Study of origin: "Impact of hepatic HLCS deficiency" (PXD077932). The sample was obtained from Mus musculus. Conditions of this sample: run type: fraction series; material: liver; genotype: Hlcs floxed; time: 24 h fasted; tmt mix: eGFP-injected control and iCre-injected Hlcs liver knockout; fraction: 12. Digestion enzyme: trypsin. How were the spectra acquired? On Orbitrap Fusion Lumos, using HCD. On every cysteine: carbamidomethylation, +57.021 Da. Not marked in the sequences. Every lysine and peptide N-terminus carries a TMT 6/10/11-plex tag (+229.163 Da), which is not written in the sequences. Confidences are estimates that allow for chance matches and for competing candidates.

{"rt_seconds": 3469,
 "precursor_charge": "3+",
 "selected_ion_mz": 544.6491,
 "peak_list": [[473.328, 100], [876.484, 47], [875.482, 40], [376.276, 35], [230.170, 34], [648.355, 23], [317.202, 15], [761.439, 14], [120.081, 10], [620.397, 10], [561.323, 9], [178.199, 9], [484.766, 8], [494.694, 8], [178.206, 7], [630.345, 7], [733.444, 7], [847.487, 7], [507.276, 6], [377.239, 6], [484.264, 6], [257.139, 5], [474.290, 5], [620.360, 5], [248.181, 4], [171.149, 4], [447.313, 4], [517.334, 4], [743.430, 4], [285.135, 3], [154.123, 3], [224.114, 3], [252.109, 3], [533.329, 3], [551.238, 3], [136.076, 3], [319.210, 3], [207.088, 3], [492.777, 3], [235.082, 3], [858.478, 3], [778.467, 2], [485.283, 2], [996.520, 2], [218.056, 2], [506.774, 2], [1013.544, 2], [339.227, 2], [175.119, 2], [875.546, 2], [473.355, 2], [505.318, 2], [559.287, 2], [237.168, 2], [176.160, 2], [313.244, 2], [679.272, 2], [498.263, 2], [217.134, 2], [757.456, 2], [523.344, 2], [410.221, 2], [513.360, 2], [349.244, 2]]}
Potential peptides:
1. SPFSLNHFPK 99%
Modified residues: only the fixed ones
Mass error: +1.1 ppm
Share of listed intensity explained: 66%
Backbone bonds with an ion: 8 of 9
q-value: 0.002
Taxon: Mus musculus
Measured neutral mass: 1630.925 Da
Residues the ladder does not order: P2-F3
Peak identities:
120.08  immonium F
224.11  NH-CO internal
230.17  tag ion
237.17  y2^2+
252.11  NH internal
257.14  HF-CO internal
285.14  HF internal
317.20  b1
376.28  y1
473.33  y2
498.26  b7-NH3^2+
506.77  b7^2+
533.33  a3
559.29  PFSLN internal
561.32  b3
620.36  a4
620.40  y3
630.35  b4-H2O
648.36  b4
733.44  a5
743.43  b5-H2O
757.46  y4
761.44  b5
847.49  a6
875.48  b6